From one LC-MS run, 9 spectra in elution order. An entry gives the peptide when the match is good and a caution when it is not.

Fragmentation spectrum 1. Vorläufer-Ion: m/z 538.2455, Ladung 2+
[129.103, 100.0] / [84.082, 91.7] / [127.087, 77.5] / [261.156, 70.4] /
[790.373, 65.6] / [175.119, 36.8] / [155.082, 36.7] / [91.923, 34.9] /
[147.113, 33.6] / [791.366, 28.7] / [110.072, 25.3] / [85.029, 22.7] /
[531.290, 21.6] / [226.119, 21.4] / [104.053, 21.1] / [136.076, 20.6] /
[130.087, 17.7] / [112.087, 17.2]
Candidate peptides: no confident match

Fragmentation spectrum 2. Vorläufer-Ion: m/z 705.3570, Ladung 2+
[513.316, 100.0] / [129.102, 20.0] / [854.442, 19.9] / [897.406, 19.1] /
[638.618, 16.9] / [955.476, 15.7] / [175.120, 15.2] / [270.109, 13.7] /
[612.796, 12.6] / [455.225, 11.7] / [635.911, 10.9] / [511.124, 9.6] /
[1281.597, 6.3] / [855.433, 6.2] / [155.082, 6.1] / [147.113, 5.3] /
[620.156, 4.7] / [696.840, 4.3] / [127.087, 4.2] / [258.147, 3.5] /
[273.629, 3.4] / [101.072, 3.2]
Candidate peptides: unassigned

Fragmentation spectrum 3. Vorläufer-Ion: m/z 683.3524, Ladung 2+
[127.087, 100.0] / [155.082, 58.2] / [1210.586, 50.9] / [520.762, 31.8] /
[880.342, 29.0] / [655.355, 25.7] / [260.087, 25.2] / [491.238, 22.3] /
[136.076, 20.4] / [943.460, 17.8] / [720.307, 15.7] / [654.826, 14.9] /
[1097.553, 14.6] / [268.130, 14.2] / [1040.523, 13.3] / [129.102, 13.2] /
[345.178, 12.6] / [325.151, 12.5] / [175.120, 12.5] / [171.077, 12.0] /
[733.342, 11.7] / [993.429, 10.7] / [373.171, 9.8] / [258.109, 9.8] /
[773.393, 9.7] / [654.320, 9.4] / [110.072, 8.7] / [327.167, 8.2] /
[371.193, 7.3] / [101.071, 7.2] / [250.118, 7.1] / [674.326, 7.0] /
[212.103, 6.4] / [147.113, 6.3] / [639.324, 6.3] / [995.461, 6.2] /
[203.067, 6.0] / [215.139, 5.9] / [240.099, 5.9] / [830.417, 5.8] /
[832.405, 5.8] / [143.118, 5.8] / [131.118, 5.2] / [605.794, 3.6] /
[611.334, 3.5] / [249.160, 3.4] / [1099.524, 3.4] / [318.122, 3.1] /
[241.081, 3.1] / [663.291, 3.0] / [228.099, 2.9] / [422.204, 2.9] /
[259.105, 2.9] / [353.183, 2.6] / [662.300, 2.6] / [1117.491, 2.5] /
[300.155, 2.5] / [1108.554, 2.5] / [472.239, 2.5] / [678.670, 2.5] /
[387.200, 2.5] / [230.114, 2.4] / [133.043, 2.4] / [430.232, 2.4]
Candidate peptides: none found

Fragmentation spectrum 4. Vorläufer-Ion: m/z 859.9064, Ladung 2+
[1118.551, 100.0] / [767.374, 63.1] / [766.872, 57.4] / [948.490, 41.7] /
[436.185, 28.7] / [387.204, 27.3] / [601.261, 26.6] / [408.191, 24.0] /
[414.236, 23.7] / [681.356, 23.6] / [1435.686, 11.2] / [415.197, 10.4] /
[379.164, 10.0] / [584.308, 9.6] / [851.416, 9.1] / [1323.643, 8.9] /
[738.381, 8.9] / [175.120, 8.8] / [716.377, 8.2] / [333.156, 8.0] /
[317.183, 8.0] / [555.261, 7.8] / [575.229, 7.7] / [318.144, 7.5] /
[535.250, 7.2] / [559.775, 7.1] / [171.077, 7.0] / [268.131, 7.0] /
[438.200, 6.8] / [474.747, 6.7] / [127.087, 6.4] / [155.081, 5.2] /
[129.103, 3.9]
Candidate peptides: no peptide assigned

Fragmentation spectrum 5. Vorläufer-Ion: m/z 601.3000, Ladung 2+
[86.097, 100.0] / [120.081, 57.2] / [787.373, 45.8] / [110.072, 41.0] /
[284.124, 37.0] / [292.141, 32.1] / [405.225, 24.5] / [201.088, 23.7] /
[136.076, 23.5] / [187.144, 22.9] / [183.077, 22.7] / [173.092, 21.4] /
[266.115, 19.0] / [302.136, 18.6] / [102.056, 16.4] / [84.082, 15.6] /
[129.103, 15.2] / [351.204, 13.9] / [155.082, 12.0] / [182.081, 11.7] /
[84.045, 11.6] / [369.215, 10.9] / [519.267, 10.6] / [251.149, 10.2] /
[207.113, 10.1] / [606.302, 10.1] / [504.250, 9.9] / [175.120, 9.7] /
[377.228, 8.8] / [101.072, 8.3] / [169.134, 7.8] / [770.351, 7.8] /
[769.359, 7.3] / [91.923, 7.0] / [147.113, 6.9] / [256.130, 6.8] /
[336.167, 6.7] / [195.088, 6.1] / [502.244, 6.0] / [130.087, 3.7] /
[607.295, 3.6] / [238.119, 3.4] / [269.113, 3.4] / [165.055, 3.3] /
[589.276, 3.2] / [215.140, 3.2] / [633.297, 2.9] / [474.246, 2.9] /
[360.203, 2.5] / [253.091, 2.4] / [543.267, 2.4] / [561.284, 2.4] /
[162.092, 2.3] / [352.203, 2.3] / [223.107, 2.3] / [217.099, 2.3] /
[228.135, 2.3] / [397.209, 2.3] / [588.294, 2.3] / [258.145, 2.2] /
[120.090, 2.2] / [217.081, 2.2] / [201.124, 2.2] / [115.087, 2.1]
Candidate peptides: unassigned

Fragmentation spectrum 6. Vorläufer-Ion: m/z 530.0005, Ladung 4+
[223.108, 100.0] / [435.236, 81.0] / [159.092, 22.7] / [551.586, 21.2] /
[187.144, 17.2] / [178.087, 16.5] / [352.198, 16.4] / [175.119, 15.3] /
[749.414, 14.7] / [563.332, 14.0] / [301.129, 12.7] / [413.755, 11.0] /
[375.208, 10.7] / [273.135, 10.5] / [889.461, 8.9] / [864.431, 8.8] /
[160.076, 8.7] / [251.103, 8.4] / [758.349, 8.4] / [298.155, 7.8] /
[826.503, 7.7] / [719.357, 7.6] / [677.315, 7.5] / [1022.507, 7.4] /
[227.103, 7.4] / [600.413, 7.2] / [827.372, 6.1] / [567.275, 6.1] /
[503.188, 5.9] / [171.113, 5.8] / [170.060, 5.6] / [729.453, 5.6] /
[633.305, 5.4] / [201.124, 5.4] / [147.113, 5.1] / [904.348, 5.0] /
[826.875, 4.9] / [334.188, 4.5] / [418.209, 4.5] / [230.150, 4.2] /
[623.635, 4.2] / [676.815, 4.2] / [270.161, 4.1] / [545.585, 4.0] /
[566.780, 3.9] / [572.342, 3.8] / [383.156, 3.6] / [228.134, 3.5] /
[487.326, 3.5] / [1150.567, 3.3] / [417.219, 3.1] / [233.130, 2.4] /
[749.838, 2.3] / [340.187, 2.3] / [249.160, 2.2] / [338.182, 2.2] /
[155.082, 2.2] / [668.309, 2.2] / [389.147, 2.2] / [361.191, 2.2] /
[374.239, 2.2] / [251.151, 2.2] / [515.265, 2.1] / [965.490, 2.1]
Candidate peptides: no peptide assigned

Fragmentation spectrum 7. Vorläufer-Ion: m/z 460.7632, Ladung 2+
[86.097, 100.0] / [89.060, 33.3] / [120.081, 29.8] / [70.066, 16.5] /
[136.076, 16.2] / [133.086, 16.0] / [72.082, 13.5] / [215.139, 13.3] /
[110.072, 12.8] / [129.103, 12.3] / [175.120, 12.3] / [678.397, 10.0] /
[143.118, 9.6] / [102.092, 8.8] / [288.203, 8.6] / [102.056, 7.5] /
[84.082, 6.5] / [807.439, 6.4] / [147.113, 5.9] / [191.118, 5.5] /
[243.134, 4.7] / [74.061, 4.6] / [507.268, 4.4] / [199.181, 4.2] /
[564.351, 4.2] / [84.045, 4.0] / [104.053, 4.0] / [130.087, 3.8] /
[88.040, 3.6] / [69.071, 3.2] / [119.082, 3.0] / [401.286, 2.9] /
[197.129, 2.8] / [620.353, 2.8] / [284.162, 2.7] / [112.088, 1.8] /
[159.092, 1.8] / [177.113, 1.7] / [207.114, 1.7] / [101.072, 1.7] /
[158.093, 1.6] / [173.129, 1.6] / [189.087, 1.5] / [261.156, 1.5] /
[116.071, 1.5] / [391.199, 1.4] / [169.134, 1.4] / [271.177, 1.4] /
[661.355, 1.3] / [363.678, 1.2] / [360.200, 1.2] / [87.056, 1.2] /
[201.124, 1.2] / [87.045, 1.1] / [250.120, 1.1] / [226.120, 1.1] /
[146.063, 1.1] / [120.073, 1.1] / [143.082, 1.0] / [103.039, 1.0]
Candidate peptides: {"IENYLLR": "probable"}
Precursor mass error: -0.9 ppm
Bond coverage: 6 of 6
Assigned peaks: [(84.045, "Imm-E-18"), (86.097, "Imm-L/I"), (87.056, "Imm-N"), (102.056, "Imm-E"), (112.088, "Imm-R-17"), (136.076, "Imm-Y"), (158.093, "y1-17"), (175.120, "y1"), (215.139, "a2"), (243.134, "b2"), (271.177, "y2-17"), (288.203, "y2"), (391.199, "internal NYL"), (401.286, "y3"), (564.351, "y4"), (678.397, "y5"), (807.439, "y6")]

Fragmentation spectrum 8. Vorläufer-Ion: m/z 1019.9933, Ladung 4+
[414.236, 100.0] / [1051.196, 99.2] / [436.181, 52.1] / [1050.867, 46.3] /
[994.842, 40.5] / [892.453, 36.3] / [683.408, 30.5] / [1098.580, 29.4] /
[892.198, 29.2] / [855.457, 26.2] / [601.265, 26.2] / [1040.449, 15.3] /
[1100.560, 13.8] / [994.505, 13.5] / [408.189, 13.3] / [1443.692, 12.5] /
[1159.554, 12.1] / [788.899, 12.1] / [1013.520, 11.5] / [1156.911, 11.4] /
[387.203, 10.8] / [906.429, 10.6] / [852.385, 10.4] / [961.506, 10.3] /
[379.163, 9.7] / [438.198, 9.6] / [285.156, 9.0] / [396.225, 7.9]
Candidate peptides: unidentified

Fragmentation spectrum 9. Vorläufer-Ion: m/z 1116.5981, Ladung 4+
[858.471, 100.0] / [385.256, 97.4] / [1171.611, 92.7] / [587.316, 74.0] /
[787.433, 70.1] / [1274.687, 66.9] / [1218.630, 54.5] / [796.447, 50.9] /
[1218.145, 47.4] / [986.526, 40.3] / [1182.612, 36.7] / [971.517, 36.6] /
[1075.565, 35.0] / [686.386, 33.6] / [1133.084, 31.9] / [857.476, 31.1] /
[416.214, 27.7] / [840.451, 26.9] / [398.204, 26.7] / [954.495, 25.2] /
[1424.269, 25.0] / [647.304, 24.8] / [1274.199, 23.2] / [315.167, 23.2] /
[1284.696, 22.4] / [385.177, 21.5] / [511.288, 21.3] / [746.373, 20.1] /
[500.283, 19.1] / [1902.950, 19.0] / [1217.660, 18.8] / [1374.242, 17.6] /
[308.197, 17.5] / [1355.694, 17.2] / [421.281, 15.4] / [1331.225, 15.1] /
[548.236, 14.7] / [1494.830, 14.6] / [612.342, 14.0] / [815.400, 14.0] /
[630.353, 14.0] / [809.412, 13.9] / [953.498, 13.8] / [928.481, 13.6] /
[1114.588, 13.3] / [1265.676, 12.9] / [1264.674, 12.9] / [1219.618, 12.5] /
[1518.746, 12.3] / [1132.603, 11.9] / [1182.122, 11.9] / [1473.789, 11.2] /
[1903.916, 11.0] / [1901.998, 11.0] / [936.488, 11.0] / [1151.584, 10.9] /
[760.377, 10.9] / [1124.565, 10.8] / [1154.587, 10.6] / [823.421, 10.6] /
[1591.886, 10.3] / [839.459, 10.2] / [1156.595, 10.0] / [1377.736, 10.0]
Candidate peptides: unidentified

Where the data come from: Species sampled: Mus musculus. Sample details: strain: GAN-KP gastric cancer cells; material: extracellular vesicles from conditioned medium. Peptides were produced with trypsin as the protease. Run on Q Exactive.